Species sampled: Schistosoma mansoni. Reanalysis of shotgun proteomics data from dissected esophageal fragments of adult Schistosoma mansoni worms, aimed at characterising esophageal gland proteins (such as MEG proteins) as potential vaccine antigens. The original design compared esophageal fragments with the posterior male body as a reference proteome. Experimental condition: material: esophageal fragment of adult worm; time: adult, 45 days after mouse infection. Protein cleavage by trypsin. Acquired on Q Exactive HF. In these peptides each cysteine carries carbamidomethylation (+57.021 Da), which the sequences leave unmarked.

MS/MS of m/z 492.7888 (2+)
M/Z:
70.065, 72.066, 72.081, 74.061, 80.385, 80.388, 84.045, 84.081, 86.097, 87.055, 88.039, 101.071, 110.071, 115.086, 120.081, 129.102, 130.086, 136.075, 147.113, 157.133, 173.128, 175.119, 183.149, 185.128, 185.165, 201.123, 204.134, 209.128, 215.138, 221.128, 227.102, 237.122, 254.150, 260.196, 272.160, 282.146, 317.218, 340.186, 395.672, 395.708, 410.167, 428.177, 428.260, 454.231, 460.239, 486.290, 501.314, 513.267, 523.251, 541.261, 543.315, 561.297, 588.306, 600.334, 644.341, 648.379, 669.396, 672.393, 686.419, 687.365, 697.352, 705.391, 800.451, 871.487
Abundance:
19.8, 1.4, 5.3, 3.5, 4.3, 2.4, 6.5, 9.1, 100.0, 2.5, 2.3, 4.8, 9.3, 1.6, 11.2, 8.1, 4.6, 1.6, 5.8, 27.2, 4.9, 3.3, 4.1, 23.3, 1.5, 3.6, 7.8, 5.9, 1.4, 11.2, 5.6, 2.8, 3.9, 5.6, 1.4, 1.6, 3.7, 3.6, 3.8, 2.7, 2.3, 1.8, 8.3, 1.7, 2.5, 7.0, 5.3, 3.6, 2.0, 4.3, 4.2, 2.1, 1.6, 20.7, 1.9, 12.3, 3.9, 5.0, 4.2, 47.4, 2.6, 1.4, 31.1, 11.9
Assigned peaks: 147.113 is y1 +K, 260.196 is y2 +L, 486.290 is y4 +PE, 543.315 is y5 +G, 272.160 is y5++, 600.334 is y6 +G, 687.365 is y7 +S, 800.451 is y8 +L, 871.487 is y9 +A, 185.128 is b2 +LA, 129.102 is y1-H2O, 130.086 is y1-NH3, 157.133 is a2, 173.128 is internal LS-CO, 201.123 is internal LS, 227.102 is internal PE, 340.186 is internal PEL, 70.065 is immonium P, 84.045 is immonium E-H2O, 84.081 is immonium K-NH3, 86.097 is immonium L/I
Peptide call: LALSGGPELK, firm, 99%
Mods: none
Elemental formula: C44H77N11O14
Matched intensity: 67%
Source protein: RRM domain-containing protein (A0A5K4EZF5)
Protein positions: 435-444
Protein's organism: Schistosoma mansoni
Order taken from the database: P7-E8